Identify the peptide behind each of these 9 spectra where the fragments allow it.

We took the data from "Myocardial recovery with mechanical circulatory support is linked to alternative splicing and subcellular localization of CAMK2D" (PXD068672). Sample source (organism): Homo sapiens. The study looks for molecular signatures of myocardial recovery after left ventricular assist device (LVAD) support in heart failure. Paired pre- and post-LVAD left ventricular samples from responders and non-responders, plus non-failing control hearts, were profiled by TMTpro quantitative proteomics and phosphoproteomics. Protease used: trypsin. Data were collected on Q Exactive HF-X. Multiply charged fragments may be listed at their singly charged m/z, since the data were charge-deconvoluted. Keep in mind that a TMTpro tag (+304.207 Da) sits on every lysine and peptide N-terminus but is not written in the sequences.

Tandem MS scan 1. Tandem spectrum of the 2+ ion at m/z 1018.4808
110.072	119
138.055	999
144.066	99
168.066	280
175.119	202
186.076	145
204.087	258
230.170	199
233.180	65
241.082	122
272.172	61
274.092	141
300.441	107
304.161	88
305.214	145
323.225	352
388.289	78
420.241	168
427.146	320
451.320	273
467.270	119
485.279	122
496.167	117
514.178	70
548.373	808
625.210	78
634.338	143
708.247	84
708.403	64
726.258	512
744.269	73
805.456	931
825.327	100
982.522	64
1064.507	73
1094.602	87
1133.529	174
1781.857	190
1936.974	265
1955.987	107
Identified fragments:
- y1 +R, 175.119
- y2 +E, 304.161
- y6, 708.403
- y7 +P, 805.456
- b1 +D, 420.241
- b3 +VD, 634.338
- b7, 1064.507
- b8-H3PO4, 1133.529
- cleaved tag, 305.214
Hits:
1. DVDVSEDS(ph)PPPLPER - 99%
Molecular formula: C78[13C]7H136N19[15N]2O34P; Calculated monoisotopic mass: 2034.9472 Da; Precursor mass error: -0.1 ppm

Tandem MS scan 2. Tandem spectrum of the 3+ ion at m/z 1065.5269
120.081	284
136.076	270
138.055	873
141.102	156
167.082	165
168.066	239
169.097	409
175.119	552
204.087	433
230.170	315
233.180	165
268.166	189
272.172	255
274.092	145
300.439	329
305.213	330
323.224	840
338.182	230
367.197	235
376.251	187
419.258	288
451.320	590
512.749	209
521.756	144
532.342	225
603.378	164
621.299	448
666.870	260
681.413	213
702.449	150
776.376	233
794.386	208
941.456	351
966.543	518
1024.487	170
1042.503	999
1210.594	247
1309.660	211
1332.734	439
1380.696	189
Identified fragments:
- y1 +K, 451.320
- y3 +TE, 681.413
- y6 +PST, 966.543
- b5, 794.386
- b6 +F, 941.456
- b7 +T, 1042.503
- b9 +PA, 1210.594
- b10 +V, 1309.660
- b11 +A, 1380.696
- y10-H3PO4, 1332.734
- y10-H3PO4++, 666.870
- b5-H2O, 776.376
- b7-H2O, 1024.487
- internal PAV, 268.166
- imm(F), 120.081
- cleaved tag, 305.213
Hits:
1. EDTGSFTPAVAPASEPSLS(ph)PSTTEK - 80%
2. EDTGSFTPAVAPASEPS(ph)LSPSTTEK - 10%
The site of the modification is ambiguous.

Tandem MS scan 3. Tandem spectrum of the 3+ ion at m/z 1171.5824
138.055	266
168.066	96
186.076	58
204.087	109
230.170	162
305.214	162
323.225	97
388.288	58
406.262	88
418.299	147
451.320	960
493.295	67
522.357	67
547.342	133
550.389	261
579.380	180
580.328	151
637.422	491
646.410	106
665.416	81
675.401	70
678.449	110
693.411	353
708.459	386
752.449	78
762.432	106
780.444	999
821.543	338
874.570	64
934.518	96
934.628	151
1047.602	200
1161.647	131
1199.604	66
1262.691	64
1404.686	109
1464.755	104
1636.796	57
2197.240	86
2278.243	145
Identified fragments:
- y1 +K, 451.320
- y2 +V, 550.389
- y3 +S, 637.422
- y4 +A, 708.459
- y5 +L, 821.543
- y6 +I, 934.628
- b1 +T, 406.262
- b2 +S, 493.295
- b3 +S, 580.328
- b4 +L, 693.411
- b5 +S, 780.444
- b7 +PG, 934.518
- b8 +L, 1047.602
- b9 +N, 1161.647
- b10 +T, 1262.691
- b4-H2O, 675.401
- b5-H2O, 762.432
- a4, 665.416
- a5, 752.449
- cleaved tag, 305.214
Hits:
1. TSSLSPGLNTS(ph)NGDGSETETTSAILASVK - 20%
2. TSSLSPGLNTSNGDGSETETTS(ph)AILASVK - 20%
3. TSSLSPGLNTSNGDGS(ph)ETETTSAILASVK - 15%
4. TSSLSPGLNTSNGDGSETET(ph)TSAILASVK - 15%
The site of the modification is ambiguous.

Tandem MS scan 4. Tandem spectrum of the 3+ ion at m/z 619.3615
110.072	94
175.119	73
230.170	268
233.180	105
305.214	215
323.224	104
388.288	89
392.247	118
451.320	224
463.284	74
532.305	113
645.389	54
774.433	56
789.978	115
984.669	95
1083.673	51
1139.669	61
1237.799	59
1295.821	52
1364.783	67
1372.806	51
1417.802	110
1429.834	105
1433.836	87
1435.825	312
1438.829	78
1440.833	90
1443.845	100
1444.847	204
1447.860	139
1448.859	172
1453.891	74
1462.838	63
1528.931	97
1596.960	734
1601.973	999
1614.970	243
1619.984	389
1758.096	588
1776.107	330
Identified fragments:
- y1 +K, 451.320
- y3 +TK, 984.669
- b1 +S, 392.247
- b2 +A, 463.284
- y6-H3PO4, 1295.821
- b3-H3PO4, 532.305
- b4-H3PO4, 645.389
- b5-H3PO4, 774.433
- cleaved tag, 305.214
Hits:
1. SAS(ph)LETKK - 90%
Molecular formula: C60[13C]21H142N13[15N]6O26P; Calculated monoisotopic mass: 1855.0638 Da; Precursor mass error: -0.6 ppm

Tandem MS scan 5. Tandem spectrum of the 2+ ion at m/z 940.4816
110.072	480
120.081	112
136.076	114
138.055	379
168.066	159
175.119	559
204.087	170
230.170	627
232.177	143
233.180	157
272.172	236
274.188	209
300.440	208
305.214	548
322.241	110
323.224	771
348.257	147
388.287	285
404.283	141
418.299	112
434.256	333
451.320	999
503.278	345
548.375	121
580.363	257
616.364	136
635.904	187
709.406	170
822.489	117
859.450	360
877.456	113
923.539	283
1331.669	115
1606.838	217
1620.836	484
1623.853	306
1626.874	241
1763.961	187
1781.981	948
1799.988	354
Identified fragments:
- y1 +K, 451.320
- y2 +E, 580.363
- y3 +E, 709.406
- y4 +L, 822.489
- y5 +T, 923.539
- b1 +E, 434.256
- b2-H3PO4, 503.278
- b3-H3PO4, 616.364
- b5-H3PO4, 859.450
- b9-H3PO4, 1331.669
- cleaved tag, 305.214
Hits:
1. ES(ph)LQDTLEEK - 98%
Molecular formula: C65[13C]14H133N14[15N]4O31P; Calculated monoisotopic mass: 1878.9473 Da; Precursor mass error: +0.7 ppm

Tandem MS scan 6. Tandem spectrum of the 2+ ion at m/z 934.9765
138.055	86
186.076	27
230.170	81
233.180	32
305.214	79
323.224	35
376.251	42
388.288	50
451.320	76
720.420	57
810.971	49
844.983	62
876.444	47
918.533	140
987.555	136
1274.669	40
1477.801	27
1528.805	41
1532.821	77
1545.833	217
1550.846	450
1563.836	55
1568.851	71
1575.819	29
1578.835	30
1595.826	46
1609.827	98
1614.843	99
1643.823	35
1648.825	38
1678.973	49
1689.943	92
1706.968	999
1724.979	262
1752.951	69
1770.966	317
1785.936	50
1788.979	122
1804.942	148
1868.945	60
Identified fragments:
- y1 +K, 451.320
- b1 +A, 376.251
- b6, 918.533
- y4-CH4SO, 720.420
- b7-H3PO4, 987.555
- p, 1868.945
- cleaved tag, 305.214
Hits:
1. ALTGRDS(ph)GM(ox)EK - 90%
Molecular formula: C62[13C]14H132N17[15N]4O28PS; Calculated monoisotopic mass: 1867.9360 Da; Precursor mass error: +1.3 ppm

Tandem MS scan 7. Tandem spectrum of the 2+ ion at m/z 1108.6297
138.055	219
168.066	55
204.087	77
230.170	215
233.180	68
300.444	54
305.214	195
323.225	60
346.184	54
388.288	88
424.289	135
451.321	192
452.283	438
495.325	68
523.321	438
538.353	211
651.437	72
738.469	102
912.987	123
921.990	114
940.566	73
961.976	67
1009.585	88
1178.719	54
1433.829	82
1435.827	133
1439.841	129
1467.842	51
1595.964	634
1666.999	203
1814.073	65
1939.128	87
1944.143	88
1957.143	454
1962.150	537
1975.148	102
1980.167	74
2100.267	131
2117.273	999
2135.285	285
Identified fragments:
- y1 +K, 451.321
- y2 +S, 538.353
- y3 +I, 651.437
- y4 +S, 738.469
- y6 +TT, 940.566
- b1 +F, 452.283
- b2 +A, 523.321
- y7-H3PO4, 1009.585
- y10-H3PO4, 1595.964
- y11-H3PO4, 1666.999
- b6-H3PO4, 1178.719
- b9-H3PO4, 1467.842
- a1, 424.289
- a2, 495.325
- cleaved tag, 305.214
Hits:
1. FAPGKS(ph)TTSISK - 98%
Molecular formula: C78[13C]21H166N17[15N]6O30P; Calculated monoisotopic mass: 2215.2435 Da; Precursor mass error: +0.6 ppm

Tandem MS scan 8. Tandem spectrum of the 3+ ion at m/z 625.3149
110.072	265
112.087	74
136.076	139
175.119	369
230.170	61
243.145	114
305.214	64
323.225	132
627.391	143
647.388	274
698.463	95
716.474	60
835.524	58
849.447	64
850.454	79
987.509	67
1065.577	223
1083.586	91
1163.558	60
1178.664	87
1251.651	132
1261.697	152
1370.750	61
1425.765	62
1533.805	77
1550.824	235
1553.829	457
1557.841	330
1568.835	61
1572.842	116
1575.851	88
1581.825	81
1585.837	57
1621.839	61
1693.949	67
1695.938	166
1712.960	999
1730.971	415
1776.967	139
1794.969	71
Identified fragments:
- y1 +R, 175.119
- b7, 1163.558
- y5-CH4SO, 647.388
- y7-CH4SO, 849.447
- b3-H3PO4, 627.391
- b7-H3PO4, 1065.577
- b8-H3PO4, 1178.664
- imm(H), 110.072
- imm(R-NH3), 112.087
- imm(Y), 136.076
- cleaved tag, 305.214
Hits:
1. RPS(ph)VHSDLM(ox)YIR - 35%
2. RPSVHS(ph)DLM(ox)YIR - 30%
3. RPSVHSDLM(ox)Y(ph)IR - 25%
The site of the modification is ambiguous.

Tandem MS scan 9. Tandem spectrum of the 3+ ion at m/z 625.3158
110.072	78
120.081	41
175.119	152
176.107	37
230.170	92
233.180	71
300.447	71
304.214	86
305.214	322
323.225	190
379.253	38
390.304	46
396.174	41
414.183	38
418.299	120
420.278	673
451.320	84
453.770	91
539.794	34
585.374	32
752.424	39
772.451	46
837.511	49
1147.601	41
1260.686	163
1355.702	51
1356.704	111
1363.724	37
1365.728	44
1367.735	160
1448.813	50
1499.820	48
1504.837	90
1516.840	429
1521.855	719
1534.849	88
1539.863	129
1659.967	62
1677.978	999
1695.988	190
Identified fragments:
- y1 +R, 175.119
- y2++ +K, 304.214
- y4 +TE, 837.511
- b1 +L, 418.299
- y5-H3PO4++, 453.770
- y7-H3PO4++, 539.794
- b5-H3PO4, 772.451
- a1, 390.304
- cleaved tag, 305.214
Hits:
1. LLS(ph)GDS(ph)TEKR - 90%
Molecular formula: C61[13C]14H132N16[15N]4O30P2; Calculated monoisotopic mass: 1872.9245 Da; Precursor mass error: +0.6 ppm